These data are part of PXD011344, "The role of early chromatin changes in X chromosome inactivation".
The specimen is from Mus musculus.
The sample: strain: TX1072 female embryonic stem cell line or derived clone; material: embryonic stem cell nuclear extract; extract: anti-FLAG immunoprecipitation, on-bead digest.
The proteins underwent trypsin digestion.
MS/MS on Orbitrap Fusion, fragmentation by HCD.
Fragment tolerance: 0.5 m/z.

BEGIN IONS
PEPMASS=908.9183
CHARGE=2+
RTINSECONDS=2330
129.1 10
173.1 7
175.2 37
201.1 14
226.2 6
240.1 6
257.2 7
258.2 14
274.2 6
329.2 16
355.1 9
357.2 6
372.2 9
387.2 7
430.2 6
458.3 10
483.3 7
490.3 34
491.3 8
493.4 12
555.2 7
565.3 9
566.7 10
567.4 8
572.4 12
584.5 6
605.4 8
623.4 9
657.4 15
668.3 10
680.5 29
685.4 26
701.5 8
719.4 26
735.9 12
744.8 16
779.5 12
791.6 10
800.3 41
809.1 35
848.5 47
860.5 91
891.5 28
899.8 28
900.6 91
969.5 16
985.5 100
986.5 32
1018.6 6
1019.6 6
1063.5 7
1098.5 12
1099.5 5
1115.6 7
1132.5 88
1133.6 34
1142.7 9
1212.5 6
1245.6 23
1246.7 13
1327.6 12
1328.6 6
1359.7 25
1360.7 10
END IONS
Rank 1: AEQENLFHENDCIVR (0.99)
Calculated mass: 1815.8210 Da
Mass error: +0.6 ppm
Explained intensity: 67%
Bond coverage: 13 of 14
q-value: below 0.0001
Protein: Partitioning defective 3 homolog (Pard3, Q99NH2)
Location: 312-326
Peak labels:
173.1 a2+
175.2 y1+
201.1 b2+
257.2 y2-NH3+
274.2 y2+
329.2 b3+
387.2 y3+
430.2 a4+
458.3 b4+
490.3 y4+
491.3 y4+ M+1
493.4 y8++
555.2 b5-NH3+
572.4 b5+
605.4 y5+
623.4 y10++
657.4 a6+
668.3 b6-NH3+
680.5 y11++
685.4 b6+
719.4 y6+
735.9 y12-H2O++
744.8 y12++
809.1 y13++
848.5 y7+
899.8 parent-H2O++
969.5 b8+
985.5 y8+
986.5 y8+ M+1
1098.5 b9+
1099.5 b9+ M+1
1115.6 y9-NH3+
1132.5 y9+
1133.6 y9+ M+1
1212.5 b10+
1245.6 y10+
1246.7 y10+ M+1
1327.6 b11+
1328.6 b11+ M+1
1359.7 y11+
1360.7 y11+ M+1